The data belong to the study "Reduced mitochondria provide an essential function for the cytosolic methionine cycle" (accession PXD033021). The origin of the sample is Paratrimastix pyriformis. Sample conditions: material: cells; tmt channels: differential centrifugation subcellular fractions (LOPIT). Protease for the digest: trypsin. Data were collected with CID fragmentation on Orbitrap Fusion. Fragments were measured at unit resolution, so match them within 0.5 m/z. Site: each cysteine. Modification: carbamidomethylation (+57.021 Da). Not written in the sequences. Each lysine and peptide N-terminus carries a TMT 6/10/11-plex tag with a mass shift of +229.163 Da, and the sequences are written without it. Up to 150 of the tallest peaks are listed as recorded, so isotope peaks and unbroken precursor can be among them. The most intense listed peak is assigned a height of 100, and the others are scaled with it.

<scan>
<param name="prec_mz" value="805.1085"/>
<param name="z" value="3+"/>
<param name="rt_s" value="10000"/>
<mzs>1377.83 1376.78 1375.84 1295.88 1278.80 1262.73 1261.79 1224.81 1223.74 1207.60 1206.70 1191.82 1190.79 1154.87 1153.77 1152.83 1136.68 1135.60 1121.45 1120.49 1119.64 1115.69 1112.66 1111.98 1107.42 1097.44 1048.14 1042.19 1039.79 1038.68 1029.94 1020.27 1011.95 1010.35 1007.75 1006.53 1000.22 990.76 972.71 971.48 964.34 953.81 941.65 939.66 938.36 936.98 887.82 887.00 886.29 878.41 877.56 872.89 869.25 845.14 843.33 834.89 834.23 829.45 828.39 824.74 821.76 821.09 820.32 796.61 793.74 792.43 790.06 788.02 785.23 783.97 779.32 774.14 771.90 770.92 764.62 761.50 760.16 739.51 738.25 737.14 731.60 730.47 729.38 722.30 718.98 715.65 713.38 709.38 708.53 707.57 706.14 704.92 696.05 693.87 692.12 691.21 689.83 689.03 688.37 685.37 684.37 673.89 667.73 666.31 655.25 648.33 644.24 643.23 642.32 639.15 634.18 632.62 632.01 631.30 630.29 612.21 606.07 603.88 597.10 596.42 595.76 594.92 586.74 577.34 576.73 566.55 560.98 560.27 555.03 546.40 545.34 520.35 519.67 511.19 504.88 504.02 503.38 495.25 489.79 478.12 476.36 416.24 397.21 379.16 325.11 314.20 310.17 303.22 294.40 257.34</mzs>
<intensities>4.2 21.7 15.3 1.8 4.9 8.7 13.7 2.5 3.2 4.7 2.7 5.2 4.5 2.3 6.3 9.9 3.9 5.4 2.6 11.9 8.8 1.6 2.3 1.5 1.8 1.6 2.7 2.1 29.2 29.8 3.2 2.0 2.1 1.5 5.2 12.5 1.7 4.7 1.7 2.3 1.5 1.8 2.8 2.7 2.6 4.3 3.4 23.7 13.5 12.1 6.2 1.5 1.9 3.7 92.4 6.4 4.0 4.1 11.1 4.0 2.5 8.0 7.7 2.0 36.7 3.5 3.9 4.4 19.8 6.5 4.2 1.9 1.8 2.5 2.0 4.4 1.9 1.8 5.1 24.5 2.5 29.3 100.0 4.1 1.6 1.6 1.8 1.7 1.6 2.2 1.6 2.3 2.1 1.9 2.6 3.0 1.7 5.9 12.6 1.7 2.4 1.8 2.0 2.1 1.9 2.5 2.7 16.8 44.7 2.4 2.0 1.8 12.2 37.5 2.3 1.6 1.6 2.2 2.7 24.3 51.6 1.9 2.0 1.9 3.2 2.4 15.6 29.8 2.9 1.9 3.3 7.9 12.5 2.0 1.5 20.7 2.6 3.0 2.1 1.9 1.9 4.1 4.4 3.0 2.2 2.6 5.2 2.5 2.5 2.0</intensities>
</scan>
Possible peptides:
1) SAGVFEWLAANPLVSPELQR - 0.99
Matched intensity: 55%
Bonds covered: 13 of 19
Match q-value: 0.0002
Species: Paratrimastix pyriformis
Precursor neutral mass: 2412.304 Da
Peak identities:
- y6+, 729.38
- b14++, 843.33
- b9++, 595.76
- y5+, 642.32
- b10++, 631.30
- b13++, 793.74
- y9+, 1038.68
- y6+ M+1, 730.47
- b12++, 737.14
- b7++, 504.02
- y5+ M+1, 643.23
- b11+, 1375.84
- b10+, 1261.79
- b15++, 886.29
- b11++, 688.37
- b7+, 1006.53
- b19++, 1120.49
- y7+, 828.39
- y10+, 1152.83
- b8+, 1119.64
- b10+ M+1, 1262.73
- y10+ M+1, 1153.77
- b9+, 1190.79
- y7+ M+1, 829.45
- y3+, 416.24
- y4+, 545.34
- y11+, 1223.74
- y8+, 941.65
- y2+, 303.22
- y11+ M+1, 1224.81